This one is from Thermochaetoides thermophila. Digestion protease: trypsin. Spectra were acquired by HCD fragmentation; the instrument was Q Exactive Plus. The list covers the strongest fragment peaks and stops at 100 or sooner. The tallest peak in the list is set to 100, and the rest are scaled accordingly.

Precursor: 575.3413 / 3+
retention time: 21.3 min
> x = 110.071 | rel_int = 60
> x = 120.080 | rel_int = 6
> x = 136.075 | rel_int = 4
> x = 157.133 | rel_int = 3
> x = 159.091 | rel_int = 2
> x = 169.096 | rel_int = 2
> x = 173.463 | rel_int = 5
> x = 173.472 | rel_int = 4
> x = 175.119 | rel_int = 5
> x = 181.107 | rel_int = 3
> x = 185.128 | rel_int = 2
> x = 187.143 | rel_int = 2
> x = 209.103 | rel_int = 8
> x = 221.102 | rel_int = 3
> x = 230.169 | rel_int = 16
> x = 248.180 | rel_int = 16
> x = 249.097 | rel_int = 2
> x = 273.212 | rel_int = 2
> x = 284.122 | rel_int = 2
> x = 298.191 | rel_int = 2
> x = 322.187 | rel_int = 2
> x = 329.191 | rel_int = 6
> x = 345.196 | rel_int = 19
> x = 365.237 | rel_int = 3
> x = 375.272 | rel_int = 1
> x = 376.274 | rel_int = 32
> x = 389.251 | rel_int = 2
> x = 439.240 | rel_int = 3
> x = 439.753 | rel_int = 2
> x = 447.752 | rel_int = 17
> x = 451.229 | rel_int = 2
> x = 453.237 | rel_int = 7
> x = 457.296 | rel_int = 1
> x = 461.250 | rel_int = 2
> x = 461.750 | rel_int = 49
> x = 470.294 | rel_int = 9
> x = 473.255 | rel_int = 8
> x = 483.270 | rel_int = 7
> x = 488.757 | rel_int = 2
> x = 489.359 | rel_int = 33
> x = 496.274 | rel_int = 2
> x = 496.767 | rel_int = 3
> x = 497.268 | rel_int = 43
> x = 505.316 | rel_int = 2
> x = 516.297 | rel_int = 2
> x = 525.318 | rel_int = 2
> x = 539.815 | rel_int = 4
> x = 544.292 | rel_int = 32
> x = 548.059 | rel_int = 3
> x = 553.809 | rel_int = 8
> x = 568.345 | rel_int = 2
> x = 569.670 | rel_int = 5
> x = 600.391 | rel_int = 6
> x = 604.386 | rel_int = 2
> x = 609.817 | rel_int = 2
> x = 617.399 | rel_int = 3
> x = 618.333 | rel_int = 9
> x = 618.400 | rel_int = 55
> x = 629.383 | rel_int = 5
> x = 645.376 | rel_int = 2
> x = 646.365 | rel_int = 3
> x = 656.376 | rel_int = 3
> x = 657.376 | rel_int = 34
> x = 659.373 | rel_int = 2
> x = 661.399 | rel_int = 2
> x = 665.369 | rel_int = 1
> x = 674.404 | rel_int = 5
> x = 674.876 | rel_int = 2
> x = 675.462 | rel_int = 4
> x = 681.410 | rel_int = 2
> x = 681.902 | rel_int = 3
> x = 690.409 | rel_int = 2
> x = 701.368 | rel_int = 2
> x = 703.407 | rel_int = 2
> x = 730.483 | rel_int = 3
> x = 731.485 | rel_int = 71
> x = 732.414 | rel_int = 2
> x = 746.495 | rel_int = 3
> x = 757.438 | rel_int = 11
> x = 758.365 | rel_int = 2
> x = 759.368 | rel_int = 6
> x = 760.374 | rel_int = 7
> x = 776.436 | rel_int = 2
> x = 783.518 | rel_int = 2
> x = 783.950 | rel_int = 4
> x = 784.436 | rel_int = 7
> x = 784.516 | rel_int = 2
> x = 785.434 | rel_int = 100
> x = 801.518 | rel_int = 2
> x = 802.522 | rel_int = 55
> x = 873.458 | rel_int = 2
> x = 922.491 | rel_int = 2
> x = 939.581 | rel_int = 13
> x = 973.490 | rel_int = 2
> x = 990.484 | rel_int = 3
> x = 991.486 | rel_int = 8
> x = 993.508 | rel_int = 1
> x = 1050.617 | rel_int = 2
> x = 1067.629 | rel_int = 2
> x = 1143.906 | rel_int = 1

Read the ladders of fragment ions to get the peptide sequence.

With m/z 575.3413 and charge 3+, the precursor has a neutral mass of 1723.002 Da.

y ions read from the C-terminal end; the starting point is water plus a proton (19.018):
y1 376.274: +357.256 = K(+229.16)
y2 489.359: +113.085 = L/I
y3 618.400: +129.041 = E
y4 731.485: +113.085 = L/I
y5 802.522: +71.037 = A
y6 939.581: +137.059 = H
y7 1067.629: +128.048 = Q
Intact peptide (MH+) less the final y ion: 656.38 = an unassigned stretch

b ladder (N-terminus first), start = proton (1.007):
b1 345.196: +344.189 = maybe D, after taking off the terminal +229.16
b2 473.255: +128.059 = Q
b3 544.292: +71.037 = A
b4 657.376: +113.084 = L/I
b5 785.434: +128.058 = Q
b6 922.491: +137.057 = H

What the steps support is {344.189}QALQHALELK(tmt); they leave the rest open. L stands for leucine or isoleucine, which have the same mass.

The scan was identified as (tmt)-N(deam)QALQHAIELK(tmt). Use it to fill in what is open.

The gap of 344.189 is (tmt)-N(deam), calculated 344.190.
The peptide's calculated mass is 1723.003 Da.

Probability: 99%
Assigned peaks: 110.071 is imm. H; 157.133 is internal AL-CO; 181.107 is internal HA-CO; 185.128 is internal AL; 209.103 is internal HA; 230.169 is intact tag; 322.187 is internal HAI; 345.196 is b1+; 376.274 is y1+; 451.229 is internal HAIE; 453.237 is b6-NH3++; 461.750 is b6++; 470.294 is y6++; 473.255 is b2+; 488.757 is b7-NH3++; 489.359 is y2+; 497.268 is b7++; 516.297 is a3+; 525.318 is y7-H2O++; 544.292 is b3+; 553.809 is b8++; 569.670 is prec-NH3+++; 600.391 is y3-H2O+; 609.817 is b9-NH3++; 618.333 is b9++; 618.400 is y3+; 629.383 is a4+; 657.376 is b4+; 674.876 is b10++; 681.410 is y10-H2O++; 681.902 is y10-NH3++; 690.409 is y10++; 731.485 is y4+; 757.438 is a5+; 784.516 is y5-H2O+; 785.434 is b5+; 802.522 is y5+; 922.491 is b6+; 939.581 is y6+; 1050.617 is y7-NH3+; 1067.629 is y7+